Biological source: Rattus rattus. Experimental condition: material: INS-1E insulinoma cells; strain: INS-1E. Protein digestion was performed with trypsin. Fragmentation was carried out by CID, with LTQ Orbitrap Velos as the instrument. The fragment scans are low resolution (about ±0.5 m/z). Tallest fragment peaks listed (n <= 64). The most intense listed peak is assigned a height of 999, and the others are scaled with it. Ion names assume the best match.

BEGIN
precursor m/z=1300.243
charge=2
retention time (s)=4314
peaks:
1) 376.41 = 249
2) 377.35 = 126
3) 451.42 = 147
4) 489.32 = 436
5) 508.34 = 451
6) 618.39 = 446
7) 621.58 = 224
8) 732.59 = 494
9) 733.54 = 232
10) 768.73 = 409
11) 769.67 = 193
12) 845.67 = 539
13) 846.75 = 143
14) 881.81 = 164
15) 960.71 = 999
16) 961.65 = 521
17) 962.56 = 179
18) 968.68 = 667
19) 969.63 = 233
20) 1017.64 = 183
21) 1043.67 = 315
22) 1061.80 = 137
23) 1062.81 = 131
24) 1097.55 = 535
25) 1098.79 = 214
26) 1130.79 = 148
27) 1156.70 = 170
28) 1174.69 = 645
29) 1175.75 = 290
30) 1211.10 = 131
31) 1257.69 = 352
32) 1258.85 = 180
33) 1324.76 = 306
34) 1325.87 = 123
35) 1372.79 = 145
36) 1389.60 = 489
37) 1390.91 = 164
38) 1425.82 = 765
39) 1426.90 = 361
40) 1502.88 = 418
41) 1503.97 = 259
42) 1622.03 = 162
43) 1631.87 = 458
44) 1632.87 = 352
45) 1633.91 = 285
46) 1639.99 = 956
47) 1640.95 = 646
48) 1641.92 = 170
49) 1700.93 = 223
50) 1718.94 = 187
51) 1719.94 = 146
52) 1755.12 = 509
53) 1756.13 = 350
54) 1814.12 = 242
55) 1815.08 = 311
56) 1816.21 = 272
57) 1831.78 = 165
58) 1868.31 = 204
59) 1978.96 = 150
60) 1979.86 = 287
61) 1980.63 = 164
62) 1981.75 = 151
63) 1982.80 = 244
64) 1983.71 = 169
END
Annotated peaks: b1 = 376.41; y1 = 451.42; b2 = 489.32; y2 = 508.34; b3 = 618.39; y3 = 621.58; b4 = 732.59; b4 M+1 = 733.54; b5 = 845.67; b5 M+1 = 846.75; b6 = 960.71; b6 M+1 = 961.65; y6 = 968.68; y6 M+1 = 969.63; b7-H2O = 1043.67; y7 = 1097.55; b8-H2O = 1156.70; b8 = 1174.69; b8 M+1 = 1175.75; b9-H2O = 1257.69; b9-H2O M+1 = 1258.85; y9 = 1324.76; y9 M+1 = 1325.87; b10-NH3 = 1372.79; y10 = 1425.82; y10 M+1 = 1426.90; b11 = 1502.88; b11 M+1 = 1503.97; y12-H2O = 1622.03; b12 = 1631.87; b12 M+1 = 1632.87; y12 = 1639.99; y12 M+1 = 1640.95; b13-H2O = 1700.93; b13 = 1718.94; b13 M+1 = 1719.94; y13 = 1755.12; y13 M+1 = 1756.13; b15 = 1978.96
Leading candidate: [iTRAQ8plex]-AIENIDTLTNLESLFLGK[iTRAQ8plex]
Confidence: secure, 99%
Share of listed intensity explained: 73%; Cleavages seen: 14 of 17; Observed mass: 2598.471 Da